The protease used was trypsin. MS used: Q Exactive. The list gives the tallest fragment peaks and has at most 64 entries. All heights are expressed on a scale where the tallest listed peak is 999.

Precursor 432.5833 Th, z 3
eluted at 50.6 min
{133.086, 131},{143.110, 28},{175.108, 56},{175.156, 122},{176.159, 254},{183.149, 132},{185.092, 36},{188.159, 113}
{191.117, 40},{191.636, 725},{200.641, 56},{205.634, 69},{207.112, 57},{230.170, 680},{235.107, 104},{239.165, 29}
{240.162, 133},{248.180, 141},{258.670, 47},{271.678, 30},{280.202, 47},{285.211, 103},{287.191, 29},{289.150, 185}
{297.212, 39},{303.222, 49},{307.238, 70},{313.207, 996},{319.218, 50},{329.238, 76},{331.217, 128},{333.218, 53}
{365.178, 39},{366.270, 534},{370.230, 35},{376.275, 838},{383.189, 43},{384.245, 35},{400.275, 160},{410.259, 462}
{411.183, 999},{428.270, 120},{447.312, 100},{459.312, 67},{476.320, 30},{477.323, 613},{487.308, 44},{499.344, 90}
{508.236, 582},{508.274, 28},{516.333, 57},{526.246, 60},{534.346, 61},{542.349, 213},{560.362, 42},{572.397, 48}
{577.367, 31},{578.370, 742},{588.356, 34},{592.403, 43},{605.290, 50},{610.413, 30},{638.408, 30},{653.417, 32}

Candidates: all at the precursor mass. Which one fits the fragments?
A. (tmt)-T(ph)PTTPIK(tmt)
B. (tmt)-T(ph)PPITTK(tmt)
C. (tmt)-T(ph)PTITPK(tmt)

(B)
b and y ions matched to peaks: 3 for A, 7 for B and 3 for C.

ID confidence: very strong, 98%
Ions assigned: 230.170 tag ion | 239.165 y2^2+ | 376.275 y1 | 383.189 a1 | 410.259 b2-H3PO4 | 411.183 b1 | 459.312 y2-H2O | 477.323 y2 | 508.236 b2 | 560.362 y3-H2O | 578.370 y3 | 605.290 b3